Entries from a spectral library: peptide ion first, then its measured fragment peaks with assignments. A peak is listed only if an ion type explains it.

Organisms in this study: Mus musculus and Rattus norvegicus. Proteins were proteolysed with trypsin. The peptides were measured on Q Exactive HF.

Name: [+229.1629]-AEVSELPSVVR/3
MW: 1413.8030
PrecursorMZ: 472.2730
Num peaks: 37
112.086 3 imm. R-NH3
157.096 9 internal PS-CO
158.091 11 y1-NH3+
159.112 6 internal VS-CO
167.080 15 internal PS-H2O
175.118 33 y1+
185.091 15 internal PS
187.107 6 internal VS
199.070 8 internal SE-H2O
217.080 3 internal SE
230.169 43 tag ion
257.159 10 y2-NH3+
266.148 11 internal PSV-H2O
273.211 14 a1+
274.186 5 y2+
279.172 24 y5++
284.159 11 internal PSV
301.205 22 b1+
356.226 2 y3-NH3+
373.253 9 y3+
383.227 3 internal PSVV
402.252 19 a2+
430.247 62 b2+
460.285 29 y4+
501.320 11 a3+
529.315 28 b3+
539.327 6 y5-H2O+
540.308 6 y5-NH3+
557.337 100 y5+
588.354 4 a4+
598.336 22 b4-H2O+
616.346 26 b4+
670.422 4 y6+
717.394 18 a5+
727.378 10 b5-H2O+
745.388 76 b5+
858.474 8 b6+
ID confidence: 99%

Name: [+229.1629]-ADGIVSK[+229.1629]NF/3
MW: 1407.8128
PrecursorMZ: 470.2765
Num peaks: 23
120.080 52 imm. F
166.085 9 y1+
187.107 2 internal VS
230.169 88 tag ion
263.101 8 y2-NH3+
273.210 12 a1+
280.128 2 y2+
301.205 13 b1+
416.231 64 b2+
427.284 9 internal SK[+229.1629]-H2O
445.259 8 a3+
445.295 11 internal SK[+229.1629]
473.253 100 b3+
544.362 3 internal VSK[+229.1629]
558.342 45 a4+
565.349 24 b7++
586.336 74 b4+
622.367 3 b8++
637.385 10 y3+
685.405 13 b5+
707.390 3 y4-NH3+
724.414 40 y4+
823.483 7 y5+
ID confidence: 99%

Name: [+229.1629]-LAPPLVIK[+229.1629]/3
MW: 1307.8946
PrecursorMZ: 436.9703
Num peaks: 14
230.169 27 tag ion
308.195 1 internal PPL
315.257 12 a1+
343.252 32 b1+
376.273 39 y1+
386.294 9 a2+
414.289 100 b2+
489.357 39 y2+
511.341 9 b3+
588.425 18 y3+
693.482 7 a5+
701.508 3 y4+
721.477 22 b5+
820.545 4 b6+
ID confidence: 99%

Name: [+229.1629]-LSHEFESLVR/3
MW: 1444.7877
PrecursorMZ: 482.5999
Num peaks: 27
110.071 96 imm. H
120.080 56 imm. F
158.091 5 y1-NH3+
173.128 6 internal SL-CO
175.118 51 y1+
201.122 15 internal SL
230.169 100 tag ion
249.122 18 internal EF-CO
257.159 6 y2-NH3+
274.184 4 y2+
277.116 6 internal EF
284.174 19 b3++
315.257 21 a1+
343.252 37 b1+
348.696 24 b4++
364.147 6 internal FES
402.289 14 a2+
412.274 6 b2-H2O+
430.284 47 b2+
474.301 19 y4+
486.749 4 b6++
539.348 6 a3+
567.341 23 b3+
585.331 5 y5-H2O+
603.344 27 y5+
750.408 33 y6+
879.451 11 y7+
ID confidence: 99%

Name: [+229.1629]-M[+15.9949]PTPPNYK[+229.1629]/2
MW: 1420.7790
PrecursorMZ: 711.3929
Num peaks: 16
230.169 44 tag ion
309.153 5 internal PPN
376.274 7 y1+
377.203 12 b1+
410.257 1 b2-CH4SO+
424.246 7 y5++
511.305 7 b3-CH4SO+
539.335 3 y2+
575.302 2 b3+
636.349 1 y3-NH3+
653.377 3 y3+
679.394 100 prec-CH4SO++
702.383 1 prec-H2O++
750.431 7 y4+
847.482 20 y5+
1045.581 13 y7+
ID confidence: 99%

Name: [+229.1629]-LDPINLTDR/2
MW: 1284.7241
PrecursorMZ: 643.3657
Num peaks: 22
112.086 2 imm. R-NH3
157.107 2 y1-H2O+
158.091 10 y1-NH3+
175.118 47 y1+
183.148 19 internal PI-CO
200.138 3 internal IN-CO
211.143 5 internal PI
213.086 3 internal DP
228.132 3 internal IN
230.169 76 tag ion
273.117 4 y2-NH3+
315.257 13 a1+
325.185 16 internal PIN
343.252 20 b1+
374.165 4 y3-NH3+
458.278 100 b2+
555.331 5 b3+
668.414 8 b4+
782.454 9 b5+
828.452 74 y7+
895.543 4 b6+
1111.615 17 b8+
ID confidence: 99%